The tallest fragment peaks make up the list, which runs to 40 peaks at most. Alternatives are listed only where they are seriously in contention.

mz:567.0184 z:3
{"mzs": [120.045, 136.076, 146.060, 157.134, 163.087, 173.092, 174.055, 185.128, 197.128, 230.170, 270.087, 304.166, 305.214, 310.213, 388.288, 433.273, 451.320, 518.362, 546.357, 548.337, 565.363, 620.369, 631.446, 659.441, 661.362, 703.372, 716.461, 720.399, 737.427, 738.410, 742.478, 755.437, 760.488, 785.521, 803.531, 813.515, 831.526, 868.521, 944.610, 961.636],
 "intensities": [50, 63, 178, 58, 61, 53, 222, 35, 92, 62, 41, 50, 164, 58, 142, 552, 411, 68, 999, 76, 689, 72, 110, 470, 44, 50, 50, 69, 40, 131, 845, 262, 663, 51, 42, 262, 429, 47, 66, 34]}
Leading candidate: [TMTpro]-QLITALW[Trp->Kynurenin]NK[TMTpro] (prob. 0.90)
Modified residues: a TMTpro tag on the N-terminus, oxidation to kynurenine on W7 and a TMTpro tag on K9
Elemental formula: C66[13C]14H133N15[15N]4O20
Theoretical neutral mass: 1698.0325 Da
Share of listed intensity explained: 83%
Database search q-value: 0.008
Order not fixed by the main ion series: none
Peak annotations:
157.13: internal AL-CO
173.09: internal TA
185.13: internal AL
304.17: internal LW[Trp->Kynurenin]
305.21: cleaved tag
433.27: b1+
451.32: y1+
518.36: a2+
546.36: b2+
548.34: y2-NH3+
565.36: y2+
631.45: a3+
659.44: b3+
737.43: y3-H2O+
738.41: y3-NH3+
742.48: b4-H2O+
755.44: y3+
760.49: b4+
803.53: a5+
813.52: b5-H2O+
831.53: b5+
868.52: y4+
944.61: b6+

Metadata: The material is from Python bivittatus. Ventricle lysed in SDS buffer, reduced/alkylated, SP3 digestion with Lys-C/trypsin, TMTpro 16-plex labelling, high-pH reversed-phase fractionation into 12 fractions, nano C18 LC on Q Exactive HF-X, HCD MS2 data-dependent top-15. Sample details: material: heart ventricle tissue; mixed: pooled feeding timepoints (TMT multiplex). Cleaved with trypsin. The experiment used Q Exactive HF-X as its mass spectrometer. Where isotope peaks gave a fragment's charge, it was converted to its singly charged m/z.